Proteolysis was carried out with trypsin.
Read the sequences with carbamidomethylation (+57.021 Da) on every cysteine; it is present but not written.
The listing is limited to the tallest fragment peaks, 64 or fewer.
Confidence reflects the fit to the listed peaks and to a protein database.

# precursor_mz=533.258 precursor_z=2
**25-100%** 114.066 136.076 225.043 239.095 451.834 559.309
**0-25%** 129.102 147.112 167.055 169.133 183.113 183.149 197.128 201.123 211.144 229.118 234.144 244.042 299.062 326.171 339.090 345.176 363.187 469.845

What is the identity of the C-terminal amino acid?
K = lysine.

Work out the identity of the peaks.
147.112 is y1; 234.144 is y2; 363.187 is y3; 559.309 is y5; 229.118 is b2; 129.102 is y1-H2O; 345.176 is y3-H2O; 201.123 is a2; 326.171 is internal-PVE; 136.076 is immonium Y

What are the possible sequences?
LDYDPVESK
Estimated probability: 99%
Other possibilities: none in contention

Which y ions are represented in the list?
y1, y2, y3 and y5.

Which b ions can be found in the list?
b2.

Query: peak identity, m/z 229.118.
The signal at m/z 229.118 corresponds to b2, namely the first 2 residues (LD), charge 1+.